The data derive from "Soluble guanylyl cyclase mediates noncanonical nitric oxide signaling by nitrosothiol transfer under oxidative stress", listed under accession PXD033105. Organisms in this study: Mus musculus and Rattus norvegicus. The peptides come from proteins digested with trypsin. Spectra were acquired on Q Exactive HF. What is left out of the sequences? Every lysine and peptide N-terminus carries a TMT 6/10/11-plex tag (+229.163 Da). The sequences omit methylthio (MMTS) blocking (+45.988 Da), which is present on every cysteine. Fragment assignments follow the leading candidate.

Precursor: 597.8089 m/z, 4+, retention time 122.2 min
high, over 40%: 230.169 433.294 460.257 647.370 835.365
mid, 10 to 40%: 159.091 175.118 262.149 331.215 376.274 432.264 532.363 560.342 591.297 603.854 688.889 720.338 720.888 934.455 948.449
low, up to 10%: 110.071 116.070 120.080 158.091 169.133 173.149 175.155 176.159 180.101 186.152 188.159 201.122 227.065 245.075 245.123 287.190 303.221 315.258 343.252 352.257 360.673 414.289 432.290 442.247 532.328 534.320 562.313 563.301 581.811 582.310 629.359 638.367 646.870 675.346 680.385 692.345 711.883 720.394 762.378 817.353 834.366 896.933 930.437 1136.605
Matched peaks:
- y1, 376.27
- y2, 433.29
- y3, 532.36
- y6^2, 560.34
- y7^2, 603.85
- y8^2, 647.37
- y9^2, 720.89
- b1, 331.22
- b2, 460.26
- b3, 591.30
- b4, 720.34
- b5, 835.37
- b6, 948.45
- y8-H2O^2, 638.37
- y9-CH4SO^2, 688.89
- y9-H2O^2, 711.88
- b2-H2O, 442.25
- b5-H2O, 817.35
- b6-H2O, 930.44
- a1, 303.22
- a2, 432.26
- a3, 563.30
- a4, 692.35
- prec-CH4SO^4, 581.81
- int ED-H2O, 227.07
- int ED, 245.08
- int SSK, 532.33
- int SKDD, 675.35
- whole tag, 230.17
Peptide candidates:
* TEMEDLM(ox)SSKDDVGK, probability 99%
Theoretical neutral mass: 2387.2169 Da | Precursor mass error: -4.3 ppm | Share of listed intensity explained: 75% | Cleavages seen: 12 of 14 | Precursor neutral mass: 2387.206 Da | Residues whose order the peaks leave open: K10-D12